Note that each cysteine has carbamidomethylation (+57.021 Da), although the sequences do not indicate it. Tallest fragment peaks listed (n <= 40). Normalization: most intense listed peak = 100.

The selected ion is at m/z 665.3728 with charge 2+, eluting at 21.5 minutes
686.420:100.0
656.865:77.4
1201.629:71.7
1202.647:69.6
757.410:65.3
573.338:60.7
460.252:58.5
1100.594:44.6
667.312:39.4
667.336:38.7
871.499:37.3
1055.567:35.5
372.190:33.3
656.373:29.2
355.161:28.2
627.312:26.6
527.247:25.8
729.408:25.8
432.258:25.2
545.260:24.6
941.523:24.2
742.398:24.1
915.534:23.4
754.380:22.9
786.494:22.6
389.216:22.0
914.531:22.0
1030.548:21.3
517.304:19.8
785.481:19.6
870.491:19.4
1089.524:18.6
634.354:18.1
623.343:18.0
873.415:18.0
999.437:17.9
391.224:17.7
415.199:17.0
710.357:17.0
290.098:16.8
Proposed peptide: KTADEVLLANQK
Posterior probability: 99%
PTMs: none
Chemical formula: C57H100N16O20
Error: +0.8 ppm
Fragment annotation: y3-NH3 = 372.190, y3 = 389.216, y4 = 460.252, b5-H2O = 527.247, b5 = 545.260, y5 = 573.338, prec-H2O^2 = 656.373, prec-NH3^2 = 656.865, y6 = 686.420, b7 = 757.410, y7 = 785.481, b8 = 870.491, y8 = 914.531, y8 13C = 915.534, b9 = 941.523, b10 = 1055.567, y10 = 1100.594, y11 = 1201.629

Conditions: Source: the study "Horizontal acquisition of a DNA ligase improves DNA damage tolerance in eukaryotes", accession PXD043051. The sample was obtained from Adineta vaga. Sample details: material: whole animal soluble protein extract. enzyme=trypsin. Tandem mass spectra were obtained on timsTOF Pro.